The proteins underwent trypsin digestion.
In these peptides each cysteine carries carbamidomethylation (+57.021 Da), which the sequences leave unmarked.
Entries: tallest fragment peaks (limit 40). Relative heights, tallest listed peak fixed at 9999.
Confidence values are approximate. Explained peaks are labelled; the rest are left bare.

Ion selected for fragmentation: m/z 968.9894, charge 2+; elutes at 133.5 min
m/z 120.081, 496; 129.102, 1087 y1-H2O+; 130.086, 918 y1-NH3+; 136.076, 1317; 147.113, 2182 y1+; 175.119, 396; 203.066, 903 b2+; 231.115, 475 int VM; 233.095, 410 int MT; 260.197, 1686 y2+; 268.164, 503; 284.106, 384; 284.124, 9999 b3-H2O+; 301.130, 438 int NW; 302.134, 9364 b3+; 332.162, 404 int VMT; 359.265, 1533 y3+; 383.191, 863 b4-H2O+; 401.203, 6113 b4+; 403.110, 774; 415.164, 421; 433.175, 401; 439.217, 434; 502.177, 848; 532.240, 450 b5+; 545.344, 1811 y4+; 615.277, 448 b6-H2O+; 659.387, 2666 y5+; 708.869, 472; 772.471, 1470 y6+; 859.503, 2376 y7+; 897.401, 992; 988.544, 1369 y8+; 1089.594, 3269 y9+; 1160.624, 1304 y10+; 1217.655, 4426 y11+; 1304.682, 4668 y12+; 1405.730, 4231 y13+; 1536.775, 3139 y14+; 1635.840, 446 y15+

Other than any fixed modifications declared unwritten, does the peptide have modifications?
No reportable modification.

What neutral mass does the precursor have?
A neutral mass of 1935.964 Da follows from (m/z − 1.00728) × 2.

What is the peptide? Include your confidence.
* DSVVMTSGATESINWVIK | 99%

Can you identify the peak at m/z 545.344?
The peak at m/z 545.344 is assigned to y4+, which represents the last 4 residues (WVIK), charge 1+.

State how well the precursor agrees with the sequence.
We calculate m/z 968.9879, so the error is +1.6 ppm.